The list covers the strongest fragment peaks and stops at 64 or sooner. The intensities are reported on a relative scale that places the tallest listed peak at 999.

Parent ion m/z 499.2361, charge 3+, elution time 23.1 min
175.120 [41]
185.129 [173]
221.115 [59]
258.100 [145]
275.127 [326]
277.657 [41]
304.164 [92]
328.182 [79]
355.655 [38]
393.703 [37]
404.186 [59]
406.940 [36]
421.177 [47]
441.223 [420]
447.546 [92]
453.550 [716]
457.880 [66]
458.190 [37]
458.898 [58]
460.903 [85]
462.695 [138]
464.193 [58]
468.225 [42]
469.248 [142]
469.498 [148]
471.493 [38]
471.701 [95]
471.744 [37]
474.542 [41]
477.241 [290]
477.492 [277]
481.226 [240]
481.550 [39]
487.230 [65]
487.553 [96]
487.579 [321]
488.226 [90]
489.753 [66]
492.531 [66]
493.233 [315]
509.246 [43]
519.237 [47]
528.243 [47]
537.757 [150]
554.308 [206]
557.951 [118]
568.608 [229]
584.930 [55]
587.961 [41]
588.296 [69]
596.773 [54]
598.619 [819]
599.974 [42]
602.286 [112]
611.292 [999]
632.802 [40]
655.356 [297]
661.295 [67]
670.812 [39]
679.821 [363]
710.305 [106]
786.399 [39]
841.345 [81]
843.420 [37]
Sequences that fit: {"HHFGSSGMTLHER": "confident, 99%"}
Modifications: none | Chemical formula: C63H94N22O19S | Monoisotopic mass: 1494.6786 Da | Backbone bonds with an ion: 11 of 12 | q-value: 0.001 | Protein match: Thyroid hormone receptor-associated protein 3 (Thrap3, Q569Z6) | Residues: 638-650 | Protein's organism: Mus musculus | Measured neutral mass: 1494.686 Da | Peptide ends: one end was not made by the enzyme
What each peak is:
175.120 [41] y1
185.129 [173] ?
221.115 [59] y3²⁺
258.100 [145] ?
275.127 [326] b2
277.657 [41] y4²⁺
304.164 [92] y2
328.182 [79] y5²⁺
355.655 [38] b7²⁺
393.703 [37] y6²⁺
404.186 [59] b3-H2O
406.940 [36] ?
421.177 [47] b8²⁺
441.223 [420] y3
447.546 [92] ?
453.550 [716] y12³⁺
457.880 [66] ?
458.190 [37] ?
458.898 [58] ?
460.903 [85] ?
462.695 [138] b9-H2O²⁺
464.193 [58] ?
468.225 [42] ?
469.248 [142] ?
469.498 [148] ?
471.493 [38] ?
471.701 [95] b9²⁺
471.744 [37] ?
474.542 [41] ?
477.241 [290] ?
477.492 [277] ?
481.226 [240] ?
481.550 [39] ?
487.230 [65] ?
487.553 [96] ?
487.579 [321] ?
488.226 [90] ?
489.753 [66] ?
492.531 [66] ?
493.233 [315] precursor-H2O³⁺
509.246 [43] y9²⁺
519.237 [47] b10-H2O²⁺
528.243 [47] b10²⁺
537.757 [150] y10²⁺
554.308 [206] y4
557.951 [118] ?
568.608 [229] ?
584.930 [55] ?
587.961 [41] ?
588.296 [69] ?
596.773 [54] b11²⁺
598.619 [819] ?
599.974 [42] ?
602.286 [112] y11-H2O²⁺
611.292 [999] y11²⁺
632.802 [40] ?
655.356 [297] y5
661.295 [67] b12²⁺
670.812 [39] y12-H2O²⁺
679.821 [363] y12²⁺
710.305 [106] b7
786.399 [39] y6
841.345 [81] b8
843.420 [37] y7

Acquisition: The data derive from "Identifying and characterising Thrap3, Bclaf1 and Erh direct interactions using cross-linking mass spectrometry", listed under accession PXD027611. organism=Mus musculus. Experimental condition: strain: mouse embryonic stem cells; material: nuclear extract; treatment: DSSO cross-linking; extract: anti-ARID1A immunoprecipitation, high-pH reversed-phase fractionated. Proteins were subjected to digestion with trypsin. How were the spectra acquired? On Orbitrap Fusion Lumos, using CID.